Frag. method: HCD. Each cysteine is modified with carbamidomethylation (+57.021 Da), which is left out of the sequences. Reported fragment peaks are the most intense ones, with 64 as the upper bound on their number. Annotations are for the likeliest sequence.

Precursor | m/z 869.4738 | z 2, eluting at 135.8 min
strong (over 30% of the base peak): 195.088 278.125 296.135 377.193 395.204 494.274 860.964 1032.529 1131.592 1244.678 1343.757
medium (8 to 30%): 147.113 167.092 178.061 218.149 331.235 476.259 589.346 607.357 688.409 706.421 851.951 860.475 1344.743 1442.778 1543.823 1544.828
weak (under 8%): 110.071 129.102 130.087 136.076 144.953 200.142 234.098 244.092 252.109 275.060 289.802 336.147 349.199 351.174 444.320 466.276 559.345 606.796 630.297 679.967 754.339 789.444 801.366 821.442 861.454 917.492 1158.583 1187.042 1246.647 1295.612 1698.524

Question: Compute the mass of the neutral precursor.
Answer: First m/z − 1.00728, then × 2: 1736.933 Da.

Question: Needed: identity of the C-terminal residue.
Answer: Lysine, K.

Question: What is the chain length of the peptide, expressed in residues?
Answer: Residues: 16.

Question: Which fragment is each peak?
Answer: 147.11 (y1 +K), 218.15 (y2 +A), 331.24 (y3 +L), 444.32 (y4 +I), 559.35 (y5 +D), 789.44 (y7 +TE), 917.49 (y8 +Q), 1032.53 (y9 +D), 1131.59 (y10 +V), 1244.68 (y11 +L), 1343.76 (y12 +V), 195.09 (b2 +GH), 296.14 (b3 +T), 395.20 (b4 +V), 494.27 (b5 +V), 607.36 (b6 +L), 706.42 (b7 +V), 821.44 (b8 +D), 129.10 (y1-H2O), 130.09 (y1-NH3), 278.13 (b3-H2O), 377.19 (b4-H2O), 476.26 (b5-H2O), 589.35 (b6-H2O), 688.41 (b7-H2O), 167.09 (a2), 466.28 (a5), 860.48 (prec-H2O^2+), 860.96 (prec-NH3^2+), 244.09 (internal DQ), 110.07 (imm H)

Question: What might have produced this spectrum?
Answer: GHTVVLVDQTEDILAK, firm

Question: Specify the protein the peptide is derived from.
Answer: Hydroxyacyl-coenzyme A dehydrogenase, mitochondrial (HADH, Q16836), residues 50 to 65.